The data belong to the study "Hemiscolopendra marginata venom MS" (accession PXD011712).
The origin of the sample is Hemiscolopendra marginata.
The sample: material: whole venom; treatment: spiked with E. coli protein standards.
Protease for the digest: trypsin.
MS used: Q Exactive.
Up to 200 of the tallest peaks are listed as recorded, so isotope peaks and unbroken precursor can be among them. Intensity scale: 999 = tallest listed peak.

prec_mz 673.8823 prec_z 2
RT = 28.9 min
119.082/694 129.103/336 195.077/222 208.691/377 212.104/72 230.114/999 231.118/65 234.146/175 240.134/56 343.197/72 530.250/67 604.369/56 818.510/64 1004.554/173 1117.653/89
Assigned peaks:
y2 +SK	234.146
y5 +EKI	604.369
y7 +TL	818.510
y9 +AD	1004.554
y10 +L	1117.653
b2 +TQ	230.114
b3 +L	343.197
y1-H2O	129.103
b2-H2O	212.104
b2 isotope	231.118
What it could be:
  TQLADTLEKISK (90%)
Mods: none
Molecular formula: C58H103N15O21
Share of listed intensity explained: 60%
Cleavages seen: 5 of 11
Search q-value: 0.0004
Neutral mass: 1345.750 Da
Order not shown by the fragments: T1-Q2, A4-D5, T6-L7, E8-I10, S11-K12